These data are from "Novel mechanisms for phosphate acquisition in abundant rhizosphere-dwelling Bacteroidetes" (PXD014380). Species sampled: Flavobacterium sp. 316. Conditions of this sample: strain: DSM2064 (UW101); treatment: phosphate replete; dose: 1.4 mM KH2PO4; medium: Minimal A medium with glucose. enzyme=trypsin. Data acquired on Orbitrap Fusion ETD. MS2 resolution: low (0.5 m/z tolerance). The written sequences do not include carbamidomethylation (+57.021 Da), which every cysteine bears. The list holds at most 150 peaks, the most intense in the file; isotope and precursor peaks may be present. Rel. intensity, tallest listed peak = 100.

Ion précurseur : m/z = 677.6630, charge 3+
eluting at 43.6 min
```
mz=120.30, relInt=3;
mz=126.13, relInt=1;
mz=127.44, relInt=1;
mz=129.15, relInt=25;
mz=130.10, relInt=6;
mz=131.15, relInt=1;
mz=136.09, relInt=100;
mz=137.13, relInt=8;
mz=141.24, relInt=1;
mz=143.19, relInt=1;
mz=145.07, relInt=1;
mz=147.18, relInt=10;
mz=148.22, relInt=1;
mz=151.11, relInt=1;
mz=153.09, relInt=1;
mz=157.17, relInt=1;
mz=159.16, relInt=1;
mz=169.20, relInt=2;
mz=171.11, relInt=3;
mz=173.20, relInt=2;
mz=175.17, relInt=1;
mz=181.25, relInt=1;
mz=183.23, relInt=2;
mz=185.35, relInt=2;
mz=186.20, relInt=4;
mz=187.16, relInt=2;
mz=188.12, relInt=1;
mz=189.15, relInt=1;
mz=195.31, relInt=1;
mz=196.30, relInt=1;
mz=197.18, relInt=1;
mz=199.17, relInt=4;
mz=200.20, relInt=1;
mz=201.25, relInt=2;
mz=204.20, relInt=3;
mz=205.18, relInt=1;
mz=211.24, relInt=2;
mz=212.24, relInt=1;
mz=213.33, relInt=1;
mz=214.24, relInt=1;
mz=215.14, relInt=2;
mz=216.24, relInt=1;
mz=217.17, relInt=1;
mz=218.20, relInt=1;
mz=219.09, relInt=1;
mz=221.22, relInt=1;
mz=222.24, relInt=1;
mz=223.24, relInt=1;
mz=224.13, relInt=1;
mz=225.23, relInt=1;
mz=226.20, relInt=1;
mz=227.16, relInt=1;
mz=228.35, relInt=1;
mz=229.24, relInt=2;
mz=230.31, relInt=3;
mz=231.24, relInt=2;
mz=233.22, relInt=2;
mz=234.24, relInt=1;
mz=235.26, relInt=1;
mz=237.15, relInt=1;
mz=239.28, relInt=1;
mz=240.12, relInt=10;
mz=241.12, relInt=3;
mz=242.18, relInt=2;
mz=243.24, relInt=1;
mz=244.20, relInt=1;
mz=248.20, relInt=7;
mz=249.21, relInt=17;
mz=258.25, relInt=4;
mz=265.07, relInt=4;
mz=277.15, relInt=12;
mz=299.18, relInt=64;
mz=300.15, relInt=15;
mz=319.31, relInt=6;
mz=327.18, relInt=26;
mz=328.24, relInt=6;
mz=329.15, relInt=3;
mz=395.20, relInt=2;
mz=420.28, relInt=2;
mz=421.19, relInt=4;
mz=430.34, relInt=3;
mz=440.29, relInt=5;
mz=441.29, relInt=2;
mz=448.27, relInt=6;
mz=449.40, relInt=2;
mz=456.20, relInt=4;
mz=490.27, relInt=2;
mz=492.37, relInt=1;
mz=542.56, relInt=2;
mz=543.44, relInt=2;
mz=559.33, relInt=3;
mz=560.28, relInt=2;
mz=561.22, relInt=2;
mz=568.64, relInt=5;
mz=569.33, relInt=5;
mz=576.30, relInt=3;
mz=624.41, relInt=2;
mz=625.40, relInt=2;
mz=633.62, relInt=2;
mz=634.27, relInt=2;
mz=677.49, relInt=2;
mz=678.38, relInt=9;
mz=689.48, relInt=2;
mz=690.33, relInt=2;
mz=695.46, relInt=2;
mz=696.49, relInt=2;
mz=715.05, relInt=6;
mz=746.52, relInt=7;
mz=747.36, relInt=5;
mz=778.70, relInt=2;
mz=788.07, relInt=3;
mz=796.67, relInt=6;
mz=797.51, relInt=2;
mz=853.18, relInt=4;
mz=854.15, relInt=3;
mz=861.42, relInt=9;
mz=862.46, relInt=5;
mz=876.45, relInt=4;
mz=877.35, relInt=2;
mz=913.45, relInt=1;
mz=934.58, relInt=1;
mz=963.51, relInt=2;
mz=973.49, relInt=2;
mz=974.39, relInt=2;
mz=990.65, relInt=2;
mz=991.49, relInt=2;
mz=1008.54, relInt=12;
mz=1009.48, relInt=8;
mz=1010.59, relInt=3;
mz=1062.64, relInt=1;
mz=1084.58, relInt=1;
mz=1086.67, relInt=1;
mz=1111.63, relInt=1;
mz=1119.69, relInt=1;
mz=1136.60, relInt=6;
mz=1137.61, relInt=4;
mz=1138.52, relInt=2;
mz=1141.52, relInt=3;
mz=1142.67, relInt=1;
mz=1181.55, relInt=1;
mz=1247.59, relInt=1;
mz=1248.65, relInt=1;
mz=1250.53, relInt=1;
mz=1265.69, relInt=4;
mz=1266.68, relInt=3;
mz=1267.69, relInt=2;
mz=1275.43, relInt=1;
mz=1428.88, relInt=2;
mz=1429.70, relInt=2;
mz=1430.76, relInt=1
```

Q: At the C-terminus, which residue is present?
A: It is lysine (K).

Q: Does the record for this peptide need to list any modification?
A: No modification to report.

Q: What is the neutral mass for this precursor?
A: 2029.967 Da, obtained as 3 × (m/z − 1.00728).

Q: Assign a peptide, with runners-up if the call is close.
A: YYIYYEKFDGLQEATK
Conf.: secure

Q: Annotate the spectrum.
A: y1 (147.18), y2 (248.20), y3 (319.31), y4 (448.27), y5 (576.30), y6 (689.48), y7 (746.52), y8 (861.42), y9 (1008.54), y10 (1136.60), y11 (1265.69), y12 2+ (715.05), y14 2+ (853.18), b2 (327.18), b3 (440.29), y1-H2O (129.15), y4-H2O (430.34), y5-NH3 (559.33), a2 (299.18), imm Y (136.09), y4 iso1 (449.40), y8 iso1 (862.46), y9 iso1 (1009.48), y10 iso1 (1137.61), y11 iso1 (1266.68)

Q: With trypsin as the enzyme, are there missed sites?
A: Yes, 1: after K7.